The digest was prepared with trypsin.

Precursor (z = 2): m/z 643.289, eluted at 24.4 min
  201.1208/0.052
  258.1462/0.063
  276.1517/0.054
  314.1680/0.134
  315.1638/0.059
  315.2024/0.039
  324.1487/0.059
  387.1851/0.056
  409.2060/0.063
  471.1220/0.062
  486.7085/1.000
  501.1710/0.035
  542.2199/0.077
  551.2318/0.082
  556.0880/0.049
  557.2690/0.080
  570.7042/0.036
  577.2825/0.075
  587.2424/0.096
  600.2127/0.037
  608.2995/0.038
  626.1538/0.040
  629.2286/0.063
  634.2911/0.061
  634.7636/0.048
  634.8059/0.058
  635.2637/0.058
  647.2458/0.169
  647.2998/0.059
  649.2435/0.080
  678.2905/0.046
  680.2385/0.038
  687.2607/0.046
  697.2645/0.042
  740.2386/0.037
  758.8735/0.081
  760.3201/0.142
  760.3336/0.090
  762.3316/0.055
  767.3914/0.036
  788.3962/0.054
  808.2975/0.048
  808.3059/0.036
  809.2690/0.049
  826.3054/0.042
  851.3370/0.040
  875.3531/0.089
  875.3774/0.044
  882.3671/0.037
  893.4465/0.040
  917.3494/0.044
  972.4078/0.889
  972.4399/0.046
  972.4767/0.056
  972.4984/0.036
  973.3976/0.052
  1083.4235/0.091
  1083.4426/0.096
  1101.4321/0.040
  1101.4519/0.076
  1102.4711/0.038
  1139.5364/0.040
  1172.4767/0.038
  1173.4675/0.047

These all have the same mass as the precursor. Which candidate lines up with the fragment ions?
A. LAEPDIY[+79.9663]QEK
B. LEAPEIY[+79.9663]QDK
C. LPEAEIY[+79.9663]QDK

Candidate A. How many b and y ions does each candidate match? 11 for A, 5 for B and 2 for C.

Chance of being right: 99%
Labelled peaks:
* 276.1517 = y2
* 647.2458 = y4
* 760.3336 = y5
* 875.3531 = y6
* 972.4078 = y7
* 486.7085 = y7++
* 1101.4519 = y8
* 551.2318 = y8++
* 1172.4767 = y9
* 314.1680 = b3
* 882.3671 = b7
* 258.1462 = y2-H2O
* 387.1851 = y3-NH3
* 629.2286 = y4-H2O
* 1083.4426 = y8-H2O
* 542.2199 = y8-H2O++
* 634.2911 = precursor-H2O++
* 634.7636 = precursor-NH3++
* 697.2645 = internal PDIY[+79.9663]Q
* 826.3054 = internal PDIY[+79.9663]QE
* 635.2637 = precursor-NH3++ iso1